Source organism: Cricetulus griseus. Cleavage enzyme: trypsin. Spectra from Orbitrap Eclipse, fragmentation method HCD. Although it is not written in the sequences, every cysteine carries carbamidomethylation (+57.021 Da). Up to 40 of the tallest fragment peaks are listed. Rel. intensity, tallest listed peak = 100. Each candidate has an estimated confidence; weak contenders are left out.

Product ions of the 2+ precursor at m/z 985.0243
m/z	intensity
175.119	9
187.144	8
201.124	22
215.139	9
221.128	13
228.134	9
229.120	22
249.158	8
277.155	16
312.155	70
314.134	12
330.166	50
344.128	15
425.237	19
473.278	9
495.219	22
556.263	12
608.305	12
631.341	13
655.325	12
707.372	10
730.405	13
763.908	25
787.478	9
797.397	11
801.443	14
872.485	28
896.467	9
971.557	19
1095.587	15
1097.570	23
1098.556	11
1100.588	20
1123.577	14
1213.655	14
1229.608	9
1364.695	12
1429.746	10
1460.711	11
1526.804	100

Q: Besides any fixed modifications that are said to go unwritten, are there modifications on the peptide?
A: No.

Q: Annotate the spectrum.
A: y5 (631.341) | y6 (730.405) | y7 (801.443) | y8 (872.485) | y9 (971.557) | y10 (1100.588) | y11 (1213.655) | y13 (1429.746) | y14 (1526.804) | y14 2+ (763.908) | b2 (229.120) | b3 (330.166) | b10 (1097.570) | b3-H2O (312.155) | b4-H2O (425.237) | a2 (201.124) | internal-IT-CO (187.144) | internal-IT (215.139) | internal-VQ (228.134) | internal-PSE (314.134) | internal-PSELE (556.263) | internal-PSELEV (655.325)

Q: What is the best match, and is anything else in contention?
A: {"DITLPSELEVAAVQIENK": "99%"}

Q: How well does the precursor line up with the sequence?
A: The error is -3.8 ppm relative to the theoretical m/z of 985.0280.

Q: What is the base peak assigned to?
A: The annotation at m/z 1526.804 is y14, which stands for the last 14 residues (PSELEVAAVQIENK), charge 1+.

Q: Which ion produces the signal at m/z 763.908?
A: m/z 763.908 corresponds to y14 2+, i.e. the last 14 residues (PSELEVAAVQIENK), charge 2+.

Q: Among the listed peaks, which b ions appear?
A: b2, b3 and b10.